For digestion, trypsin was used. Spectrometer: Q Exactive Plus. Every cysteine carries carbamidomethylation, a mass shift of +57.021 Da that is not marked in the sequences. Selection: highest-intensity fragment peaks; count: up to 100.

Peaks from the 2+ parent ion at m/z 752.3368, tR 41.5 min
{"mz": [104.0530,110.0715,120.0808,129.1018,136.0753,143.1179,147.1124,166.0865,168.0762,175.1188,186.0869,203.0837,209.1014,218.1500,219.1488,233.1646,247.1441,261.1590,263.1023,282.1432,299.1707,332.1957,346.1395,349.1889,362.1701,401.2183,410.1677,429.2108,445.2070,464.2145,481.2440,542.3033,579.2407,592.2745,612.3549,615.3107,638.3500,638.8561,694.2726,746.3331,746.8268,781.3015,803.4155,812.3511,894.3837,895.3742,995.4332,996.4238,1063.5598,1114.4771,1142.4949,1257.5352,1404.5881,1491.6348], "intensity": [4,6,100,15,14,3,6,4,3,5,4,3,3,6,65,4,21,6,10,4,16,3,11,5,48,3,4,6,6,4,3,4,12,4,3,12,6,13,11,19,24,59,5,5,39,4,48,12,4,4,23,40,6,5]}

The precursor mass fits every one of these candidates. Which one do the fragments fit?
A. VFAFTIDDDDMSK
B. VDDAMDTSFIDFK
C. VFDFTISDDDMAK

C
Looking at matched b and y ions, we get 4 for A, 2 for B and 14 for C.

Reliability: almost certain, 99%
Peak identities: 104.05 immonium M, 120.08 immonium F, 129.10 y1-H2O, 147.11 y1, 203.08 int MA, 218.15 y2, 219.15 a2, 247.14 b2, 263.10 int FD, 349.19 y3, 362.17 b3, 410.17 int FDF, 464.21 y4, 579.24 y5, 592.27 b5-H2O, 694.27 y6, 781.30 y7, 894.38 y8, 995.43 y9, 1142.49 y10, 1257.54 y11, 1404.59 y12